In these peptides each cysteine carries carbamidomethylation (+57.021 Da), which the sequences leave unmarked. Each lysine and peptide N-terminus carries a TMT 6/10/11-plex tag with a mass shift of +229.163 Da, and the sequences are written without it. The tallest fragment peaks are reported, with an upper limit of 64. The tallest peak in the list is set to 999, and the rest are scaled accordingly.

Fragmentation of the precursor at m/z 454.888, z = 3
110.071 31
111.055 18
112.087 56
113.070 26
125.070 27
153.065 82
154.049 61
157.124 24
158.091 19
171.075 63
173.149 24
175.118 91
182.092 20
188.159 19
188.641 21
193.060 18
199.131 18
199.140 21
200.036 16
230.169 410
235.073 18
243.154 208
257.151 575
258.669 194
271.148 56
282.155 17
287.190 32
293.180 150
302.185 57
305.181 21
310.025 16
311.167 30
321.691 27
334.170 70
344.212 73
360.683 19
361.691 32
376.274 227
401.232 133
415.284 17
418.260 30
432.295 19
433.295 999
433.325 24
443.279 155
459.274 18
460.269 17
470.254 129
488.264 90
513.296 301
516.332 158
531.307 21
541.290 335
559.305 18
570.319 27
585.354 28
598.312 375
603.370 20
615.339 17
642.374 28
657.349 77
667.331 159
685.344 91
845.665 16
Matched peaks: 376.274 y(1) | 188.641 y(1)^2 | 433.295 y(2) | 287.190 b(1) | 344.212 b(2) | 401.232 b(3) | 415.284 y(2)-H2O | 516.332 y(3)-CH4SO | 282.155 y(3)-NH3^2 | 470.254 b(4)-H3PO4 | 541.290 b(5)-H3PO4 | 598.312 b(6)-H3PO4 | 685.344 b(7)-H3PO4 | 230.169 whole tag
ID: GGGS(+79.97)AGSM(+15.99)GK
Reliability: 0.55
Not ruled out: GGGSAGS(+79.97)M(+15.99)GK (0.45)
The peaks do not settle the modification site.
Protein match: Outer dynein arm protein 1 (ODA1, A8JF70)
Taxon: Chlamydomonas reinhardtii
Precursor neutral mass: 1361.642 Da

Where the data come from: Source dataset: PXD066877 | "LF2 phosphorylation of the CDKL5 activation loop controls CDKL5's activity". This one is from Chlamydomonas reinhardtii. Recorded for this sample: method: TMT 6-plex, Q Exactive Plus. Digest: trypsin. Fragmentation by HCD.